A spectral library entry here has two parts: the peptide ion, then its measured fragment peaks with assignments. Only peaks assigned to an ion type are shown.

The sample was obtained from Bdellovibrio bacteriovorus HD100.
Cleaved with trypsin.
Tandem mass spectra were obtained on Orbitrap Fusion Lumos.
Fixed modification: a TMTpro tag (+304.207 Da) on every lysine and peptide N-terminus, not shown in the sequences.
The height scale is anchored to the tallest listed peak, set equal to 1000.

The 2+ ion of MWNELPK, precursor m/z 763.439
Peak: 305.21 / 149 tag ion; Peak: 408.26 / 90 a1; Peak: 436.25 / 311 b1; Peak: 451.32 / 127 y1; Peak: 548.37 / 1000 y2
Peak: 594.33 / 25 a2; Peak: 622.33 / 99 b2; Peak: 661.46 / 126 y3; Peak: 736.37 / 119 b3; Peak: 754.43 / 37 precursor-H2O^2+
Peak: 754.92 / 69 precursor-NH3^2+; Peak: 790.49 / 41 y4; Peak: 837.42 / 109 a4; Peak: 865.42 / 493 b4; Peak: 904.54 / 58 y5
Peak: 950.51 / 95 a5; Peak: 978.50 / 429 b5; Peak: 1090.62 / 82 y6
Match confidence: 99%

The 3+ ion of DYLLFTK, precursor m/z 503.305
Peak: 120.08 / 459 imm(F); Peak: 305.21 / 171 tag ion; Peak: 420.24 / 333 b1; Peak: 451.32 / 376 y1; Peak: 552.37 / 498 y2
Peak: 555.31 / 94 a2; Peak: 583.30 / 704 b2; Peak: 668.39 / 232 a3; Peak: 681.42 / 111 y3-H2O; Peak: 696.39 / 1000 b3
Peak: 699.43 / 238 y3; Peak: 809.47 / 213 b4
Match confidence: 99%

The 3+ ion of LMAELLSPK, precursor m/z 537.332
Peak: 274.69 / 282 y2^2+; Peak: 305.21 / 144 tag ion; Peak: 418.30 / 173 b1; Peak: 451.32 / 1000 y1; Peak: 548.37 / 539 y2
Peak: 549.34 / 491 b2; Peak: 620.37 / 209 b3; Peak: 635.40 / 157 y3; Peak: 749.42 / 858 b4; Peak: 862.50 / 368 b5
Match confidence: 99%

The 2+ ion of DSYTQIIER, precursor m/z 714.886
Peak: 175.12 / 315 y1; Peak: 287.13 / 71 y2-NH3; Peak: 304.16 / 44 y2; Peak: 400.22 / 46 y3-NH3; Peak: 417.24 / 74 y3
Peak: 420.24 / 179 b1; Peak: 507.27 / 115 b2; Peak: 530.33 / 94 y4; Peak: 658.39 / 57 y5; Peak: 670.33 / 167 b3
Peak: 705.88 / 93 precursor-H2O^2+; Peak: 753.37 / 57 b4-H2O; Peak: 759.43 / 55 y6; Peak: 771.38 / 104 b4; Peak: 881.43 / 55 b5-H2O
Peak: 899.44 / 450 b5; Peak: 922.50 / 79 y7; Peak: 1009.53 / 1000 y8; Peak: 1012.52 / 214 b6; Peak: 1125.60 / 77 b7
Match confidence: 99%